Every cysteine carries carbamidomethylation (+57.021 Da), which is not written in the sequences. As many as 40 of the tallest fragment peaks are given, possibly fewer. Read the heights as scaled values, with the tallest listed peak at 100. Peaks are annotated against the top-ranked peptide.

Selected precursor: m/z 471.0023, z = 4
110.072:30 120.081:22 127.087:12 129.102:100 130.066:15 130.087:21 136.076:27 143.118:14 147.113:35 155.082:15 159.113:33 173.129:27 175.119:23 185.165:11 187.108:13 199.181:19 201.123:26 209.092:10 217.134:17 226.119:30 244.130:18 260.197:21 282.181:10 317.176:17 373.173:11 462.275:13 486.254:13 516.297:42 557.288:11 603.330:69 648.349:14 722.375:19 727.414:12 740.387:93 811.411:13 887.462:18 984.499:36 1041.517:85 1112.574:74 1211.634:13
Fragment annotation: 147.113: y1, 260.197: y2, 462.275: y4, 648.349: y5, 811.411: y6, 129.102: y1-H2O, 130.087: y1-NH3, 199.181: a2, 136.076: imm. Y
Likeliest peptide: IIDKEIDDKYWAMLK (good)
Modified residues: none; Elemental formula: C87H137N19O25S; Share of listed intensity explained: 24%; Bonds covered: 5 of 14; Source protein: Phosphohexose mutase (TPE_2214, S6A1H9); Position in protein: 206-220; Measured neutral mass: 1879.980 Da; Order not fixed by the main ion series: I1-K9, A12-M13
Looks chimeric with: LSVAGPFHSPLMR (3+), giving 175.119: y1, 201.123: b2, 516.297: y4, 603.330: y5, 740.387: y6, 887.462: y7, 1112.574: y10, 1211.634: y11

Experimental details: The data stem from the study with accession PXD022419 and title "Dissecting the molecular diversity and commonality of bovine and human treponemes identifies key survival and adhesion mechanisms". The sample: organism: Treponema pedis; material: cell pellet. Digestion enzyme: trypsin. Instrument for these spectra: Q Exactive.